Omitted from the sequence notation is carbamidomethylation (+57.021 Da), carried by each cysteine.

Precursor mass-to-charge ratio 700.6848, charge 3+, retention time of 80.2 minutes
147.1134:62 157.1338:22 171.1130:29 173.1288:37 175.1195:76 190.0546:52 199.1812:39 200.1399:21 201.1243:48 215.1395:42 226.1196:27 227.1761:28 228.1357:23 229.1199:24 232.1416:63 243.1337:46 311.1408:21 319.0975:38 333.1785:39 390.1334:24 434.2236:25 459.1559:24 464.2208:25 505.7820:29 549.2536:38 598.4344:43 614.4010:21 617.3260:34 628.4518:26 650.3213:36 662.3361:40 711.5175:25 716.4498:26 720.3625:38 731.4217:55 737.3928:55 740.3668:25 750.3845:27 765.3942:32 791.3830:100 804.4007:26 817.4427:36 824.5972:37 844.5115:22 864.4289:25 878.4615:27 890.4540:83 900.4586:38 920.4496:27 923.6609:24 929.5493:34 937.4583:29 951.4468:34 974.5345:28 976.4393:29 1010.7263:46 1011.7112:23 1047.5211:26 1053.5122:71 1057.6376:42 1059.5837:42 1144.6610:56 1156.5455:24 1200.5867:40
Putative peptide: QIAQPGAAYFYVELDTGEK
Assignment confidence: very strong
Mods: none
Elemental formula: C96H142N22O31
Precursor error: +5.4 ppm
Bond coverage: 10 of 18
Protein's organism: Homo sapiens
Neutral mass: 2099.033 Da
Residues the ladder does not order: Q1-A8, G17-E18
Peak annotations: y1 = 147.1134 | int(PGA) = 226.1196 | y3 = 333.1785 | y4 = 434.2236 | y5 = 549.2536 | y6 = 662.3361 | b8-17 = 720.3625 | b8 = 737.3928 | y7 = 791.3830 | y8 = 890.4540 | b9 = 900.4586 | b10 = 1047.5211 | y9 = 1053.5122 | y10 = 1200.5867

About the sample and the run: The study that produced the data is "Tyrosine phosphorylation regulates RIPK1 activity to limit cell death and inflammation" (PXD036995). Taxon: Homo sapiens. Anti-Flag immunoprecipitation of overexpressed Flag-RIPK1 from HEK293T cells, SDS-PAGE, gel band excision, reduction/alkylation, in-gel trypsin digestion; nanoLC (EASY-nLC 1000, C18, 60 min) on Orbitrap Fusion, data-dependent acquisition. Cleaved with trypsin. Instrument: Orbitrap Fusion (fragmentation by HCD).